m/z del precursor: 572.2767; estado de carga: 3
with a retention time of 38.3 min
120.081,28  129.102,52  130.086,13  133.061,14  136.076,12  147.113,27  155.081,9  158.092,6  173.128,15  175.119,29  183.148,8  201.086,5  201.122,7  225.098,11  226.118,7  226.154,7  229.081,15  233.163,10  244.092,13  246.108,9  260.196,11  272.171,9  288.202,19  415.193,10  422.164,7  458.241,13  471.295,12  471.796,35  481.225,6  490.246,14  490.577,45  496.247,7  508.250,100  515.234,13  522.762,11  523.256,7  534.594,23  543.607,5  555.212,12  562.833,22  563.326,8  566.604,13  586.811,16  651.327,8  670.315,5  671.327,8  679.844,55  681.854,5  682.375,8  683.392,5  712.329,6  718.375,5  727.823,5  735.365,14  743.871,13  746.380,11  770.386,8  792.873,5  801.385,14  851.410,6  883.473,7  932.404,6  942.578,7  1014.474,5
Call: [Acetyl]-ADQGEKENPMRELR
Probability: 0.99
Formula: C69H115N23O26S
Bonds covered: 9 of 13
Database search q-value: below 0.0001
Protein match: Isoform 2 of Large ribosomal subunit protein uL5 (RPL11, P62913-2)
Residues: 2-15
Species: Homo sapiens
Observed mass: 1713.808 Da
Residues whose order the peaks leave open: N8-E12
Peak annotations:
  158.092 y1-NH3
  175.119 y1
  201.086 a2
  229.081 b2
  288.202 y2
  458.241 y7(2+)
  496.247 y12(3+)
  522.762 y8(2+)
  534.594 y13(3+)
  566.604 p-NH3(3+)
  586.811 y9(2+)
  651.327 y10(2+)
  671.327 y11-NH3(2+)
  679.844 y11(2+)
  735.365 y12-NH3(2+)
  743.871 y12(2+)
  792.873 y13-NH3(2+)
  801.385 y13(2+)

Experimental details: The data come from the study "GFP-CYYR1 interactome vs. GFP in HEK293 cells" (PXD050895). Organism of origin: Homo sapiens. Sample details: strain: HEK293; material: cell lysate; extract: GFP-Trap affinity pull-down. Proteolysis: trypsin. Peptides were fragmented with HCD and the spectra were recorded on Q Exactive HF-X.